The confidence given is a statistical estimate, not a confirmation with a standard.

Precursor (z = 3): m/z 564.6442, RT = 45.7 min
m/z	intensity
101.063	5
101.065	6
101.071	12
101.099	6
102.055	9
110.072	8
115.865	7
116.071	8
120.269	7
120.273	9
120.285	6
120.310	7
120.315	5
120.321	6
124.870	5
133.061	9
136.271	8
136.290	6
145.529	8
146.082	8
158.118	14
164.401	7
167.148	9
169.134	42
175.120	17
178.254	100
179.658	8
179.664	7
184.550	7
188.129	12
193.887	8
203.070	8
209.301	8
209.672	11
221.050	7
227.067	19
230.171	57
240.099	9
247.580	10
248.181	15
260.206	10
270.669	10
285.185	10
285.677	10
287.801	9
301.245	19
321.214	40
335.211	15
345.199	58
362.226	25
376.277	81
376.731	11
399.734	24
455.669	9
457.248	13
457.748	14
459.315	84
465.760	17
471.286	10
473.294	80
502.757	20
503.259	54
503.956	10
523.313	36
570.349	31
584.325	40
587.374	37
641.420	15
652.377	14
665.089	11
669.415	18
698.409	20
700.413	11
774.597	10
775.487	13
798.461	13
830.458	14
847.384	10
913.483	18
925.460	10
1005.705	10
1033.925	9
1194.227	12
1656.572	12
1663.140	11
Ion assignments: 376.277 y1 | 523.313 y2 | 473.294 b2 | 570.349 b3 | 285.677 b3++ | 669.415 b4 | 335.211 b4++ | 798.461 b5 | 399.734 b5++ | 913.483 b6 | 457.248 b6++ | 459.315 y2-CH4SO | 587.374 y3-CH4SO | 830.458 y5-CH4SO | 641.420 a4 | 101.071 imm(Q) | 102.055 imm(E) | 230.171 whole tag | 457.748 b6++ isotope
Hits:
#1 DK(tmt)PVEDQQM(ox)K(tmt) [confident, 99%]
Modifications: a TMT 6/10/11-plex tag on K2, oxidation on M9 and a TMT 6/10/11-plex tag on K10; Elemental formula: C66[13C]8H124N16[15N]2O24S; Precursor error: +8.4 ppm; Neutral mass: 1690.911 Da

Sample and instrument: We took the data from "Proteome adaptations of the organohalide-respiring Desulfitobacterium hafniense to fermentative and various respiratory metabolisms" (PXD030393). The sample was taken from Desulfitobacterium hafniense DCB-2. Sample conditions: strain: DCB-2; material: cells; extract: OFF-Gel peptide fraction; fraction: 02. Protein digestion was performed with trypsin. MS2 spectra: HCD, acquired on Orbitrap Fusion Lumos.